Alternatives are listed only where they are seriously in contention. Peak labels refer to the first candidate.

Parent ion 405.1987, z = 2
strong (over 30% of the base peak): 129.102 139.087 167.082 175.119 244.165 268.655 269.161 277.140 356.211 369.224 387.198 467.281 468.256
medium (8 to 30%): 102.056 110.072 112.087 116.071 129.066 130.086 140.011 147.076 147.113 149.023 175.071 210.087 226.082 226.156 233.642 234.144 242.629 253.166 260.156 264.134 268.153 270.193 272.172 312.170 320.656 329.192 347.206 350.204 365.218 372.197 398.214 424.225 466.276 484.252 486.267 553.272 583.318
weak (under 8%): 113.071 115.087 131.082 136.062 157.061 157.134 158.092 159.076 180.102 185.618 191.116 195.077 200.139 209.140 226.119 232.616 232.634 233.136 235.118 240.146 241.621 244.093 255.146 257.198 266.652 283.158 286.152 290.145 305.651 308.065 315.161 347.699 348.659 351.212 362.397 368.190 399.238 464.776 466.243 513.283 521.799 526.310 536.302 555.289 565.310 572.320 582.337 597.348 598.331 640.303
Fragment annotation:
mz,ion
129.102,y(1)-H2O
130.086,y(1)-NH3
147.113,y(1)
191.116,b(4)-H2O++
226.156,y(2)-H2O
244.165,y(2)
283.158,b(6)-H3PO4++
356.211,prec-H3PO4++
399.238,b(4)
468.256,b(5)-H3PO4
565.310,b(6)-H3PO4
583.318,y(6)-H3PO4
Best match: KQAAS[Phospho]PK
Confidence: firm, 98%
Monoisotopic mass: 808.3844 Da
Protein: Solute carrier family 26 member 6 (SLC26A6, Q9BXS9)
Protein's organism: Homo sapiens
Stretches of unproven order: K1-A4

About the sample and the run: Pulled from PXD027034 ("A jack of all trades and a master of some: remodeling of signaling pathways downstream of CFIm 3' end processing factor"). Sample origin: Homo sapiens. Recorded for this sample: material: cultured cells (cell line). Data acquired on Q Exactive HF.